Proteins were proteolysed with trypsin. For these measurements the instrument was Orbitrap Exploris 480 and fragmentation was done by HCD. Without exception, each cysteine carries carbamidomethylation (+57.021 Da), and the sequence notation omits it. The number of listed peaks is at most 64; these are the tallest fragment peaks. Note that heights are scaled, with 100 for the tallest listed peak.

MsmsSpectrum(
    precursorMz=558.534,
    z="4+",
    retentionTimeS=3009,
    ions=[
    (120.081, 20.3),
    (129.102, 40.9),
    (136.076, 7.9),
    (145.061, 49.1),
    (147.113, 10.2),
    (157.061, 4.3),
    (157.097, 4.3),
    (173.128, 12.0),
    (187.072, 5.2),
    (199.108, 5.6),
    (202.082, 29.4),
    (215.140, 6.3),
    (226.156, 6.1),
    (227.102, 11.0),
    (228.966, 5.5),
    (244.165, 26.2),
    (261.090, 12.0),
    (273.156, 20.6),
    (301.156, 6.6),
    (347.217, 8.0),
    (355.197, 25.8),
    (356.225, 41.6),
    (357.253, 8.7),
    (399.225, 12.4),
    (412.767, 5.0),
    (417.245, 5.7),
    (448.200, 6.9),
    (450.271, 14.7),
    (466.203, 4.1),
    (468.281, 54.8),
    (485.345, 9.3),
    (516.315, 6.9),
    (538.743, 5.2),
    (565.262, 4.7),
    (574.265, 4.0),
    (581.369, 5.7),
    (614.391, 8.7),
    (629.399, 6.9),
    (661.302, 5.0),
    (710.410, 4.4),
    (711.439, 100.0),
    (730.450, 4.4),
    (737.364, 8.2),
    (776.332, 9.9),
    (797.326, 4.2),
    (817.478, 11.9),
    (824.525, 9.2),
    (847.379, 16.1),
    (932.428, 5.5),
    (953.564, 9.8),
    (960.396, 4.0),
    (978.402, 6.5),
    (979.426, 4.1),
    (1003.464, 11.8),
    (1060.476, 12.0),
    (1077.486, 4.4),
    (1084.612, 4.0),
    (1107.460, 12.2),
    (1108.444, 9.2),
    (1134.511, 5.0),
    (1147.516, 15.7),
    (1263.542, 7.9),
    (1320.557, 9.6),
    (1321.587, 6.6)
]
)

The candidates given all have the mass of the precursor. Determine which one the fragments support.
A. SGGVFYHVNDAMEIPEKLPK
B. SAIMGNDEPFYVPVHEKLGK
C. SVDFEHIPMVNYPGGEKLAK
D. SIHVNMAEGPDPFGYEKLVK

A, which is SGGVFYHVNDAMEIPEKLPK.

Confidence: 99%
Marked peaks: 120.081 [immonium F], 129.102 [y1-H2O], 136.076 [immonium Y], 145.061 [b2], 147.113 [y1], 157.097 [internal-GV], 199.108 [internal-PE-CO], 202.082 [b3], 226.156 [y2-H2O], 227.102 [internal-PE], 244.165 [y2], 261.090 [internal-ME], 273.156 [a4], 301.156 [b4], 347.217 [y6-H2O^2], 355.197 [internal-PEK], 356.225 [y6^2], 357.253 [y3], 412.767 [y7^2], 448.200 [internal-FYH], 466.203 [internal-HVND], 468.281 [y8-H2O^2], 485.345 [y4], 538.743 [b10^2], 565.262 [b11-H2O^2], 574.265 [b11^2], 614.391 [y5], 711.439 [y6], 824.525 [y7], 953.564 [y8], 1084.612 [y9], 1147.516 [b11]
Looks chimeric with: EGLSTIVLER (2+, m/z 558.82): 187.072 [b2], 417.245 [y3], 516.315 [y4], 629.399 [y5], 730.450 [y6], 817.478 [y7]